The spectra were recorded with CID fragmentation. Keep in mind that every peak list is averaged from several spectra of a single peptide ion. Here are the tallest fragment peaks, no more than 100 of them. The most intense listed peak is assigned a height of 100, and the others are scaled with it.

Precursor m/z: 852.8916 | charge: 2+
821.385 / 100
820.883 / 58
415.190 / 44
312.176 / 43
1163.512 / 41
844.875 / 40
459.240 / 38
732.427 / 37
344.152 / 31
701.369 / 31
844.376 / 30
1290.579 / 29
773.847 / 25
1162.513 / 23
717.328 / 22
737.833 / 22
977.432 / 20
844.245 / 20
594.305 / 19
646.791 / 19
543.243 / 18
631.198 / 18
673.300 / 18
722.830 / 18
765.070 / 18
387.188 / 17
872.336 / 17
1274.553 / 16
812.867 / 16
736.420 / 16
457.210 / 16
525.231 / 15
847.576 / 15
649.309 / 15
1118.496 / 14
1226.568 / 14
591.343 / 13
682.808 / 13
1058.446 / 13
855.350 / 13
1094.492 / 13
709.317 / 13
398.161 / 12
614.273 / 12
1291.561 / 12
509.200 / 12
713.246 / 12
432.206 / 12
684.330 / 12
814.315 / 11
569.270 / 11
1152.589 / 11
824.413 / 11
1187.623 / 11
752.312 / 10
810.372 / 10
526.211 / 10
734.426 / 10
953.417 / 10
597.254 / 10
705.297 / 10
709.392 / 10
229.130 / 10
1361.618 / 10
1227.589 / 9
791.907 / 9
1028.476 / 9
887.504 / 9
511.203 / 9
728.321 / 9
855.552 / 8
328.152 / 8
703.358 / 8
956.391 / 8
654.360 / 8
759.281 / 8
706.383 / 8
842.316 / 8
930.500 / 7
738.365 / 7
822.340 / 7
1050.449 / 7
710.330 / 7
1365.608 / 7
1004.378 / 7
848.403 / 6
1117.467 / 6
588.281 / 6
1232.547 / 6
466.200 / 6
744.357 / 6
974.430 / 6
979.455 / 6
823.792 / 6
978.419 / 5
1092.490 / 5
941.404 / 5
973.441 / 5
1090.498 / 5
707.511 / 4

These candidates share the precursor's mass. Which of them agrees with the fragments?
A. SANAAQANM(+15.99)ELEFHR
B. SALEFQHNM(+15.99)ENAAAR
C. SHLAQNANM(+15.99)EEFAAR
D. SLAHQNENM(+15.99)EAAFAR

A fits best. Compare the matched b and y ions: 16 for A, 2 for B, 1 for C and 1 for D.

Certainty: 0.99
Explained peaks: [(821.385, "precursor-CH4SO^2+ isotope"), (820.883, "precursor-CH4SO^2+"), (415.190, "b5"), (312.176, "y2"), (844.875, "precursor-NH3^2+ isotope"), (459.240, "y3"), (344.152, "b4"), (701.369, "y5"), (844.376, "precursor-NH3^2+"), (1290.579, "y10"), (773.847, "y13^2+"), (1162.513, "y9"), (977.432, "y7"), (543.243, "b6"), (387.188, "a5"), (525.231, "b6-H2O"), (1226.568, "y10-CH4SO"), (398.161, "b5-NH3"), (614.273, "b7"), (684.330, "y5-NH3"), (526.211, "b6-NH3"), (597.254, "b7-NH3"), (1361.618, "y11"), (1227.589, "y10-CH4SO isotope"), (728.321, "b8"), (328.152, "internal ANAA"), (710.330, "b8-H2O"), (1004.378, "b10"), (1117.467, "b11"), (588.281, "y4"), (978.419, "y7 isotope")]